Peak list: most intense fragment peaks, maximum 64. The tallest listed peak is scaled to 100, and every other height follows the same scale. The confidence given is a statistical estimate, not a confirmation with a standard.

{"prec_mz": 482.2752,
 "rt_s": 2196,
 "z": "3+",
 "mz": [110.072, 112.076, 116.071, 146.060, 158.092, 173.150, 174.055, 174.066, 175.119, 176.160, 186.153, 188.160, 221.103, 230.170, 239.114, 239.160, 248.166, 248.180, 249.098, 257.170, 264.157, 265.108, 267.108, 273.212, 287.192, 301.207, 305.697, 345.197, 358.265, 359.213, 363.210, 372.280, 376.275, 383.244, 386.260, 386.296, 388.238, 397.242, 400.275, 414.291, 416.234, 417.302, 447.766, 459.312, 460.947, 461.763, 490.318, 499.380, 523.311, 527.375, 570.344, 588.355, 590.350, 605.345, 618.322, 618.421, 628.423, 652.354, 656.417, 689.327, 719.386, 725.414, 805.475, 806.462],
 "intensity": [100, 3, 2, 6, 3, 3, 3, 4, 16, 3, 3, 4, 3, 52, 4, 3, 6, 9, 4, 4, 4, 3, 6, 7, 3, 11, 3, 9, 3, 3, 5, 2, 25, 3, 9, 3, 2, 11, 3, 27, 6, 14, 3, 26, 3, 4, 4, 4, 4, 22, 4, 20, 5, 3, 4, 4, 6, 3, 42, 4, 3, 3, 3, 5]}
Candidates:
1. (tmt)-ALIEHEM(ox)K(tmt) [99%]
Modifications: a TMT 6/10/11-plex tag on the N-terminus, oxidation on M7 and a TMT 6/10/11-plex tag on K8; Theoretical neutral mass: 1443.8161 Da; Precursor mass error: -8.5 ppm; Explained intensity: 68%; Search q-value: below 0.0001; Source protein: palmitoyl-protein hydrolase (LYPLA2, A0A9L0TQK4); Observed mass: 1443.804 Da; Stretches of unproven order: none
Explained peaks:
Imm-H: 110.072
cleaved tag: 230.170
internal-EH-CO: 239.114
internal-EH-H2O: 249.098
internal-EH: 267.108
a_1: 273.212
b_1: 301.207
y_1-H2O: 358.265
y_1: 376.275
a_2: 386.296
b_5-H2O 2+: 388.238
b_5 2+: 397.242
b_2: 414.291
y_2-CH4SO: 459.312
p-CH4SO 3+: 460.947
b_6 2+: 461.763
a_3: 499.380
y_2: 523.311
b_3: 527.375
y_3-CH4SO: 588.355
a_4: 628.423
y_3: 652.354
b_4: 656.417
y_4-CH4SO: 725.414

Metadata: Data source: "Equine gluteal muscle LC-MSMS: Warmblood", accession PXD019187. The material is from Equus caballus. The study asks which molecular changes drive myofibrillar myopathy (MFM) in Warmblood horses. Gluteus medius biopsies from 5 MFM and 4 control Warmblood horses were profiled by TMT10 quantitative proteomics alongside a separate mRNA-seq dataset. The sample was digested using trypsin. Data acquired on Q Exactive HF.